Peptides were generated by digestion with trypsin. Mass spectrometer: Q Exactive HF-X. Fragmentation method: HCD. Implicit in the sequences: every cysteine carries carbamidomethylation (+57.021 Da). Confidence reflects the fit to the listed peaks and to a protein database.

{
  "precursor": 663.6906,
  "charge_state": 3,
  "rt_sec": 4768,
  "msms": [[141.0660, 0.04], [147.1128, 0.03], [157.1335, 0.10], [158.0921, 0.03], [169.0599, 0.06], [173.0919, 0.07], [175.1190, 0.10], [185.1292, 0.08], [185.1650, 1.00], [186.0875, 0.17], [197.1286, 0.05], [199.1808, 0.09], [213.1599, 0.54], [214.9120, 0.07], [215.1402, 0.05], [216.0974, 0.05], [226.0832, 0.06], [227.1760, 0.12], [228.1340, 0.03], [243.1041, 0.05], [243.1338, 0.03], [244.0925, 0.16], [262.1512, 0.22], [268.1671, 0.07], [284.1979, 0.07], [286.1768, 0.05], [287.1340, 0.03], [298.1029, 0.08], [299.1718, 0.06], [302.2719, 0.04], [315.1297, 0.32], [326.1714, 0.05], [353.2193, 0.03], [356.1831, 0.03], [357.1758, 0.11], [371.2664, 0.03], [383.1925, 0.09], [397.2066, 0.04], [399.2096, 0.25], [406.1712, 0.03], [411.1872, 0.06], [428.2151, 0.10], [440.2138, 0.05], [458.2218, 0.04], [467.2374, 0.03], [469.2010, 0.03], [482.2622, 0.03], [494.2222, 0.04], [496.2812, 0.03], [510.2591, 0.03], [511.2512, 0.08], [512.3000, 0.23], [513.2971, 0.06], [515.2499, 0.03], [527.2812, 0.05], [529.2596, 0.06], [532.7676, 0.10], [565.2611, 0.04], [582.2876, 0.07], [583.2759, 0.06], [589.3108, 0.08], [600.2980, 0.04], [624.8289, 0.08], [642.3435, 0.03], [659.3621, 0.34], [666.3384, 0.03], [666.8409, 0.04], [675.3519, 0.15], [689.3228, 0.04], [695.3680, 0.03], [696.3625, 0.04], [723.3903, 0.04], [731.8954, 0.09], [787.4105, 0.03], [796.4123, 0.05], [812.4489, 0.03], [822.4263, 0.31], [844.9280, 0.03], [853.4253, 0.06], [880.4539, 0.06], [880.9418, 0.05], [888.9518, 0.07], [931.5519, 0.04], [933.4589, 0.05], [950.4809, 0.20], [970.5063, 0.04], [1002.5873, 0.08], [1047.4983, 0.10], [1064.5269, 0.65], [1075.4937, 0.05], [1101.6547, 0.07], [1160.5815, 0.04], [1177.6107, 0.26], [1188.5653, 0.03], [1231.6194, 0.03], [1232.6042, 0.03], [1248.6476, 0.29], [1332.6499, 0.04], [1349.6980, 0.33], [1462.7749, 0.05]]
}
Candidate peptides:
1. VLANELTAINQYFLHSR (near certain)
Modifications: none; Formula: C90H141N25O26; Calculated mass: 1988.0480 Da; Precursor mass error: +1.0 ppm; Share of listed intensity explained: 77%; Observed mass: 1988.050 Da; Residues whose order the peaks leave open: V1-L2
Explained peaks:
| m/z | ion |
|---|---|
| 175.1190 | y1 |
| 262.1512 | y2 |
| 399.2096 | y3 |
| 512.3000 | y4 |
| 659.3621 | y5 |
| 822.4263 | y6 |
| 950.4809 | y7 |
| 1064.5269 | y8 |
| 532.7676 | y8++ |
| 1177.6107 | y9 |
| 589.3108 | y9++ |
| 1248.6476 | y10 |
| 624.8289 | y10++ |
| 1349.6980 | y11 |
| 675.3519 | y11++ |
| 1462.7749 | y12 |
| 731.8954 | y12++ |
| 796.4123 | y13++ |
| 888.9518 | y15++ |
| 213.1599 | b2 |
| 284.1979 | b3 |
| 527.2812 | b5 |
| 812.4489 | b8 |
| 158.0921 | y1-NH3 |
| 642.3435 | y5-NH3 |
| 933.4589 | y7-NH3 |
| 467.2374 | y7-NH3++ |
| 1047.4983 | y8-NH3 |
| 1160.5815 | y9-NH3 |
| 1231.6194 | y10-NH3 |
| 666.3384 | y11-H2O++ |
| 666.8409 | y11-NH3++ |
| 787.4105 | y13-H2O++ |
| 844.9280 | y14-NH3++ |
| 510.2591 | b5-NH3 |
| 185.1650 | a2 |
| 157.1335 | int LA-CO |
| 173.0919 | int TA |
| 185.1292 | int LA |
| 186.0875 | int AN |
| 197.1286 | int LT-H2O |
| 215.1402 | int LT |
| 216.0974 | int NE-CO |
| 226.0832 | int NE-H2O |
| 228.1340 | int IN |
| 243.1338 | int EL |
| 244.0925 | int NE |
| 268.1671 | int LTA-H2O |
| 286.1768 | int LTA |
| 299.1718 | int LAN |
| 315.1297 | int ANE |
| 357.1758 | int NEL |
| 406.1712 | int NQY |
| 428.2151 | int LANE |
| 458.2218 | int NELT |